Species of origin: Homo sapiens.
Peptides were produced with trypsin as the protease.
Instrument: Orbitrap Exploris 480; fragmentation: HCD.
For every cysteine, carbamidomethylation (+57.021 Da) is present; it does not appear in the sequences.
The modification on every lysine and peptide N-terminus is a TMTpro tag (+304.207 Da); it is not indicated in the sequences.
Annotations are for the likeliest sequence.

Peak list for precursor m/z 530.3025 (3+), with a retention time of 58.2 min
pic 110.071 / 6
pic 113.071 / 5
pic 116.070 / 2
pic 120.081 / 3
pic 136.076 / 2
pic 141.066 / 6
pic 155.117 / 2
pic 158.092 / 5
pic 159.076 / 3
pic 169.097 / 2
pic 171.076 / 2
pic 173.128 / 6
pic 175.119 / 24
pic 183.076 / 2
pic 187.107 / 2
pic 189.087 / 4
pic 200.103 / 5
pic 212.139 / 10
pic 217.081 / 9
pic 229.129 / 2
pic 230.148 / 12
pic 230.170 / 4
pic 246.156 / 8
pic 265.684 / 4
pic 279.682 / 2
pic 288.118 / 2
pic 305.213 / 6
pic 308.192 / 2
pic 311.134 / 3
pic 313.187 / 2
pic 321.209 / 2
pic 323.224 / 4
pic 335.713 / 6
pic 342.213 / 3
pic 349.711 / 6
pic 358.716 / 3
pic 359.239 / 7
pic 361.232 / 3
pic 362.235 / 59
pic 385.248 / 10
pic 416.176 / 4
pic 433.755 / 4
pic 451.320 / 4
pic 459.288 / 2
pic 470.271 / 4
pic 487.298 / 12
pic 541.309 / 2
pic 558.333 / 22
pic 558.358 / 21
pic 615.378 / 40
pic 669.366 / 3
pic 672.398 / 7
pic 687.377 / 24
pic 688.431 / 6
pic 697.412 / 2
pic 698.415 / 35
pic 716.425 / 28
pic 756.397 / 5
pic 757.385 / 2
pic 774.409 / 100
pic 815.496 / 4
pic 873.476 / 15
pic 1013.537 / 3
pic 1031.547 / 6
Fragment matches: 175.119 y1, 246.156 y2, 359.239 y3, 487.298 y4, 558.333 y5, 687.377 y6, 774.409 y7, 873.476 y8, 1031.547 y10, 362.235 b1, 459.288 b2, 558.358 b3, 615.378 b4, 716.425 b5, 815.496 b6, 158.092 y1-NH3, 229.129 y2-NH3, 342.213 y3-NH3, 470.271 y4-NH3, 541.309 y5-NH3, 669.366 y6-H2O, 756.397 y7-H2O, 757.385 y7-NH3, 1013.537 y10-H2O, 698.415 b5-H2O, 688.431 a5, 141.066 int. GT-H2O, 159.076 int. GT, 169.097 int. VS-H2O, 187.107 int. VS, 189.087 int. SE-CO, 200.103 int. AQ, 217.081 int. SE, 288.118 int. SEA, 313.187 int. AQL, 416.176 int. SEAQ, 305.213 whole tag
Top candidate: GPVGTVSEAQLAR
Estimated probability: 99%
Alternative assignments: none
PTMs: only the fixed ones; Molecular formula: C62[13C]7H118N18[15N]2O22; Species: Homo sapiens; Observed mass: 1587.886 Da; Order taken from the database: none